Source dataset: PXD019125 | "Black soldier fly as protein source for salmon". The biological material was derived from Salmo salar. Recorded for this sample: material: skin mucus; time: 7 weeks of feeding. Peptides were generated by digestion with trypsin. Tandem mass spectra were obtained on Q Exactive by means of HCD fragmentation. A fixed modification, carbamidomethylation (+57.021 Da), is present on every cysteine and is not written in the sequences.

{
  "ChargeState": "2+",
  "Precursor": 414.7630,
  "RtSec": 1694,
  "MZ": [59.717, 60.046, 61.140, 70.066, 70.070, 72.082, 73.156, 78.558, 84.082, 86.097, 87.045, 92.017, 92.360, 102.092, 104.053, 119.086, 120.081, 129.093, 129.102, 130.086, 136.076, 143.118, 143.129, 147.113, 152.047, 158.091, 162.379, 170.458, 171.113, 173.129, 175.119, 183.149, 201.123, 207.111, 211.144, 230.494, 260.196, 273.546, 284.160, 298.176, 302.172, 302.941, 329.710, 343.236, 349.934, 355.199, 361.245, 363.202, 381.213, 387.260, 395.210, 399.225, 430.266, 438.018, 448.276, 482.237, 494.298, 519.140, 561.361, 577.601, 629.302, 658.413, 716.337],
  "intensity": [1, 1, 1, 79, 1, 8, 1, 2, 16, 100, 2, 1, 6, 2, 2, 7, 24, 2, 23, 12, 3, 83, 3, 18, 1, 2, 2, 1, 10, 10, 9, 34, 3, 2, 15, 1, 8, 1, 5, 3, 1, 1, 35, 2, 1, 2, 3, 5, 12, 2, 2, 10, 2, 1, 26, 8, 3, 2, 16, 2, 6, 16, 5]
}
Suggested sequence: GLPISTIK
Assignment confidence: almost certain, 99%
Precursor error: -0.2 ppm; Share of listed intensity explained: 79%; Bond coverage: 6 of 7; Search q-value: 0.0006; Order not shown by the fragments: G1-L2
Assignments: Imm-P = 70.066 | Imm-K-NH3 = 84.082 | Imm-L/I = 86.097 | y1-H2O = 129.102 | y1-NH3 = 130.086 | a2 = 143.118 | y1 = 147.113 | b2 = 171.113 | IS-CO internal = 173.129 | LP-CO internal = 183.149 | IS internal = 201.123 | LP internal = 211.144 | y2 = 260.196 | IST-H2O internal = 284.160 | PIS internal = 298.176 | IST internal = 302.172 | y6^2 = 329.710 | y3-H2O = 343.236 | y3 = 361.245 | PIST internal = 399.225 | y4-H2O = 430.266 | y4 = 448.276 | y5 = 561.361 | y6 = 658.413